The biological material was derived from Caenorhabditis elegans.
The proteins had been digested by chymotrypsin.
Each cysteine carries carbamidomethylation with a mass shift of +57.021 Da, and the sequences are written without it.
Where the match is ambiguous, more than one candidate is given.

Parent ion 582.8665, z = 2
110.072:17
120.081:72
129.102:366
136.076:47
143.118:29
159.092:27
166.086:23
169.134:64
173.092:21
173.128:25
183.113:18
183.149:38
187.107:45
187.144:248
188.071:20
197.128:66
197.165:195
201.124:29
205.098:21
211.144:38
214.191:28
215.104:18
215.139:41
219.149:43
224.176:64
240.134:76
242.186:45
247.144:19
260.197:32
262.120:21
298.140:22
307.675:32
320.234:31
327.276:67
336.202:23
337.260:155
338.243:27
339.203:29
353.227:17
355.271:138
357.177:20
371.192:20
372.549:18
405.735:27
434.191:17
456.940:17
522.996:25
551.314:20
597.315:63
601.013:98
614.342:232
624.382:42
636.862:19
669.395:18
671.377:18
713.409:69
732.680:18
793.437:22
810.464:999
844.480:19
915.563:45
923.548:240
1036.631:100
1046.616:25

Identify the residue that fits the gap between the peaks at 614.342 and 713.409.
Spacing 99.067 -> valine (V), residue mass 99.068.

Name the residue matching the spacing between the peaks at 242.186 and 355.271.
That is a gap of 113.085, so it matches leucine or isoleucine (L/I) (residue mass 113.084).

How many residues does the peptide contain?
10 residues.

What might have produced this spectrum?
KLLPVPVRGW [firm, 99%]

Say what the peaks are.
[(205.098, "y1 +W"), (262.120, "y2 +G"), (614.342, "y5 +PVR"), (307.675, "y5 2+"), (713.409, "y6 +V"), (810.464, "y7 +P"), (405.735, "y7 2+"), (923.548, "y8 +L"), (1036.631, "y9 +L"), (242.186, "b2 +KL"), (355.271, "b3 +L"), (597.315, "y5-NH3"), (793.437, "y7-NH3"), (224.176, "b2-H2O"), (337.260, "b3-H2O"), (338.243, "b3-NH3"), (214.191, "a2"), (327.276, "a3"), (169.134, "int. PV-CO"), (183.149, "int. LP-CO"), (197.128, "int. PV"), (211.144, "int. LP"), (353.227, "int. PVR"), (159.092, "Imm-W")]